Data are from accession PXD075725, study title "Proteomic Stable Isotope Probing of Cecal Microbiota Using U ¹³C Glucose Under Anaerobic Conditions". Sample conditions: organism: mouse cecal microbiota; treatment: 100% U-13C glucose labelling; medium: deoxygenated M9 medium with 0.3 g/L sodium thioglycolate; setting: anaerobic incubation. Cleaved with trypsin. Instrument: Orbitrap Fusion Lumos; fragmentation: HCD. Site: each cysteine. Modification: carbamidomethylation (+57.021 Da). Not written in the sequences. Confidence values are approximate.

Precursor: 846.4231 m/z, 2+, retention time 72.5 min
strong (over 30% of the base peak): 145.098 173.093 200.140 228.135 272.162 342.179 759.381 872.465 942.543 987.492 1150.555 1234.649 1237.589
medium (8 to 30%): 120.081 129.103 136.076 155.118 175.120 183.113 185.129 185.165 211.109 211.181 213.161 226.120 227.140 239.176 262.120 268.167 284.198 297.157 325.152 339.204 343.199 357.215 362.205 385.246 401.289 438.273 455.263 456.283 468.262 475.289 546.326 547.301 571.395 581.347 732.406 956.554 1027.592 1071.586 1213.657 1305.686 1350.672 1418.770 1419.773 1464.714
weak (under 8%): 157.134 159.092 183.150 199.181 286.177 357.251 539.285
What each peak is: 175.120 (y1), 547.301 (y4), 759.381 (y6), 872.465 (y7), 987.492 (y8), 1150.555 (y9), 1237.589 (y10), 1350.672 (y11), 1464.714 (y12), 228.135 (b2), 342.179 (b3), 455.263 (b4), 211.109 (b2-NH3), 325.152 (b3-NH3), 200.140 (a2), 136.076 (immonium Y), 159.092 (immonium W)
Peptide matches: {"NLNLSYDLPDSWVR": "99%"}
Share of listed intensity explained: 44% | Bonds covered: 9 of 13 | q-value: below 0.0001 | Precursor neutral mass: 1690.832 Da | Order taken from the database: N1-L2, P9-D10, S11-V13
Likely interfering peptide: TAVIAYEPIWAIGTGK, charge 2, m/z 845.46; its peaks: 173.093 (b2), 272.162 (b3), 362.205 (y4), 385.246 (b4), 456.283 (b5), 475.289 (y5), 546.326 (y6), 732.406 (y7), 942.543 (y9), 1071.586 (y10), 1234.649 (y11), 1305.686 (y12), 1418.770 (y13)